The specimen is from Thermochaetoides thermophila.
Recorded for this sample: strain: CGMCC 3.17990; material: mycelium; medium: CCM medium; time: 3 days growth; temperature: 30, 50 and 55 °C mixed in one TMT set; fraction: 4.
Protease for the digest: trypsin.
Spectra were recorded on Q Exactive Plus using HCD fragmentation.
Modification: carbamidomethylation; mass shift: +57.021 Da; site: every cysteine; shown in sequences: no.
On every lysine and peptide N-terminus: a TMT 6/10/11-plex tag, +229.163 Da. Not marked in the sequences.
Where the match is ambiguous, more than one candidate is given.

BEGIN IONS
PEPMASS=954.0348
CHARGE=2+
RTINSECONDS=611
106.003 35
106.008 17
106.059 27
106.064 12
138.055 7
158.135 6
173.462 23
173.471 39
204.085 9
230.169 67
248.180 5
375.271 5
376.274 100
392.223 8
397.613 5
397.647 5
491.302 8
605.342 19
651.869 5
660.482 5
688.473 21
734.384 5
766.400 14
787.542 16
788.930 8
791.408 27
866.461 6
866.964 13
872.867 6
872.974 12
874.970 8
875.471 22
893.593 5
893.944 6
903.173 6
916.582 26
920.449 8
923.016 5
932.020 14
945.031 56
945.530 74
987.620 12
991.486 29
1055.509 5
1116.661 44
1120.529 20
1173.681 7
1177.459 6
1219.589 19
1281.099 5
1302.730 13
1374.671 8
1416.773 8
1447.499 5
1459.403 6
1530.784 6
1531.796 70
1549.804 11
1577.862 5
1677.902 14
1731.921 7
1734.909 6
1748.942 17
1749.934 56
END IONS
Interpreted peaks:
376.27 y1
491.30 y2
605.34 y3
734.38 y4
791.41 y5
920.45 y6
991.49 y7
1120.53 y8
1219.59 y9
788.93 y10++
688.47 b2
787.54 b3
916.58 b4
987.62 b5
1116.66 b6
1173.68 b7
1302.73 b8
651.87 b8++
1416.77 b9
1531.80 b10
766.40 b10++
660.48 a2
945.03 precursor-H2O++
945.53 precursor-NH3++
230.17 tag ion
Plausible peptides:
#1 TKVEAEGENDK (prob. 0.99)
Intensity explained: 60% | Bond coverage: 10 of 10 | Protein: Heat shock protein hsp90-like protein (CTHT_0068330, G0SH15) | Protein's organism: Chaetomium thermophilum | Observed mass: 1906.055 Da | Order taken from the database: none